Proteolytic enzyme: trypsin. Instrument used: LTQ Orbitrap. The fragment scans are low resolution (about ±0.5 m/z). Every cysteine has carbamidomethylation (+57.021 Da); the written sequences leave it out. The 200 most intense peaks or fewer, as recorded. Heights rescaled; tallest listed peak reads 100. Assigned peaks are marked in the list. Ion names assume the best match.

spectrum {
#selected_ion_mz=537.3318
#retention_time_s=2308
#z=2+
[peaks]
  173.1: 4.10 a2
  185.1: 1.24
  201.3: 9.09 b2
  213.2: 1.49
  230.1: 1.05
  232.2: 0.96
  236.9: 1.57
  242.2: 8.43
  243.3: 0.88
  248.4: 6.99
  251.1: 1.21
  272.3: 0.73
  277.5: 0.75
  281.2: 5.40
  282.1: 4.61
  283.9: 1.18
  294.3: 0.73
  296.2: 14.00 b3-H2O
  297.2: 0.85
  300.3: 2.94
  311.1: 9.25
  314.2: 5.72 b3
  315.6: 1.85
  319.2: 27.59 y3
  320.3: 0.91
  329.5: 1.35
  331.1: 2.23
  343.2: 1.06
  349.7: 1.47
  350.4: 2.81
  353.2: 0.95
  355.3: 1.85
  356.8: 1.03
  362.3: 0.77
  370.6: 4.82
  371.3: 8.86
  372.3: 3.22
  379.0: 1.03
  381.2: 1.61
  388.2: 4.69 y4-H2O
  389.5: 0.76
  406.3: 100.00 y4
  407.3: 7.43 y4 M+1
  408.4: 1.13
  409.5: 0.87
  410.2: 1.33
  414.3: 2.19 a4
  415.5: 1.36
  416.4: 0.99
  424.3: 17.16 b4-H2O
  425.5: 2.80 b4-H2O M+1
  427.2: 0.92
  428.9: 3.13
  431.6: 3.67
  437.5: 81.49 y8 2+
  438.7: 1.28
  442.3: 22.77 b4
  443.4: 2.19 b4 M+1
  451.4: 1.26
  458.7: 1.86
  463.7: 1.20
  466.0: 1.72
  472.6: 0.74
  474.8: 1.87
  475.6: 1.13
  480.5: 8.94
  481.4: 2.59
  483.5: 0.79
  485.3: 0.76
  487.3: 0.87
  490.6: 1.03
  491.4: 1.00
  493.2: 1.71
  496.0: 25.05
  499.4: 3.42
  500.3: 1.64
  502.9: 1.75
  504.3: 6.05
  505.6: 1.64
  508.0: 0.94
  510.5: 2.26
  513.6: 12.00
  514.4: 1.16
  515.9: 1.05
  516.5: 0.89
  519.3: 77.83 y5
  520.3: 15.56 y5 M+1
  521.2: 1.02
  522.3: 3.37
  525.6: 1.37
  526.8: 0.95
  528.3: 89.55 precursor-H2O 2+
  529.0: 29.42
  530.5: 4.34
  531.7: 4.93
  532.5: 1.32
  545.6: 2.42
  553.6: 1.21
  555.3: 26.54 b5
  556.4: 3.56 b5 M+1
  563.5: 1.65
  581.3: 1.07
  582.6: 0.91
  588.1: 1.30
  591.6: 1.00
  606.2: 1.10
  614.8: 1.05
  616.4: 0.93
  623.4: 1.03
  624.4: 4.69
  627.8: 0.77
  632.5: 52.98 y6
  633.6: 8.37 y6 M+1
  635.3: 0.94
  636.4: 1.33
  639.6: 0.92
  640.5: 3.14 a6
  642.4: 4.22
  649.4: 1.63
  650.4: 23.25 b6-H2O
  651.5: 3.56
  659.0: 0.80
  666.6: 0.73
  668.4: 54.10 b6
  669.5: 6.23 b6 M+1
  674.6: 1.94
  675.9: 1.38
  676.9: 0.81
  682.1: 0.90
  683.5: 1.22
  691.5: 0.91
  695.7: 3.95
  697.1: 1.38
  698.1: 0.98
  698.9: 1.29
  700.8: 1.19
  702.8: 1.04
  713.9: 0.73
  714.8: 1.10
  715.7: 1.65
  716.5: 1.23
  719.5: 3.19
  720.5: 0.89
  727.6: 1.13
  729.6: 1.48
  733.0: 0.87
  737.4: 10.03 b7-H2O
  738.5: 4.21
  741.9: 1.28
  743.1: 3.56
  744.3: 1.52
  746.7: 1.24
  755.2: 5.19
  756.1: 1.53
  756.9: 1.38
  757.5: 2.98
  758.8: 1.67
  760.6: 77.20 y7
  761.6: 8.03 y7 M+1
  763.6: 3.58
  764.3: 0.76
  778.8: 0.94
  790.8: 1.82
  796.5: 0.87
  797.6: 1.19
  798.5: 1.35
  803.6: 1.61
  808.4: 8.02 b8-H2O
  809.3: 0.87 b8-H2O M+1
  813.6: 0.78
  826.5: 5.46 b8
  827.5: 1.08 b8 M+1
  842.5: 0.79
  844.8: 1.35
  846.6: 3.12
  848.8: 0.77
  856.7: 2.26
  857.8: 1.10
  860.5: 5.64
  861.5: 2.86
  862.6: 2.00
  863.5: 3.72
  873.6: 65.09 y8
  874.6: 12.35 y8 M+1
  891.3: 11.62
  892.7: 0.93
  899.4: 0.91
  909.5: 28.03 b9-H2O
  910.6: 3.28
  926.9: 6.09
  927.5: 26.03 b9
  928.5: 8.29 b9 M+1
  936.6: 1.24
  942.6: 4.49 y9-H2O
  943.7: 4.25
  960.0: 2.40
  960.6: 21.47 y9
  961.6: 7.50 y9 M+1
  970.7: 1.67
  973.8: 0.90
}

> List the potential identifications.
ISIQLISATK (99%)